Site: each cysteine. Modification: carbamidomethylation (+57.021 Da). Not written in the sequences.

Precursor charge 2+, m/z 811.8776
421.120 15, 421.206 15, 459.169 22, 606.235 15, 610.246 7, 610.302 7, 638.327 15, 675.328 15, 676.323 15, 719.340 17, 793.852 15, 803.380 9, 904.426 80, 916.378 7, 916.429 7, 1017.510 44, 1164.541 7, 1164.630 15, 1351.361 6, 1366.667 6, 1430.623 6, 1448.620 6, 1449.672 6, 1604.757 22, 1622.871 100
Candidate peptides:
  EAEEFLTAGSHEFR (fairly high, 90%)
Mods: none
Molecular formula: C71H103N19O25
Error: +2.1 ppm
Explained intensity: 41%
Cleavages seen: 6 of 13
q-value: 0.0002
Precursor neutral mass: 1621.741 Da
Residues whose order the peaks leave open: E1-E4, A8-G9, S10-F13
Assignments: 675.328 -> y5 | 803.380 -> y7 | 904.426 -> y8 | 1017.510 -> y9 | 459.169 -> b4 | 606.235 -> b5 | 1448.620 -> b13 | 1430.623 -> b13-H2O

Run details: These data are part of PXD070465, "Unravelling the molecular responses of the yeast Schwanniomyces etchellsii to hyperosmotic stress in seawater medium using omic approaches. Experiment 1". Experimental condition: organism: Schwanniomyces etchellsii; strain: CECT 11406; material: yeast cells. The protein sample was treated with trypsin for digestion. Spectrometer: TripleTOF 6600+.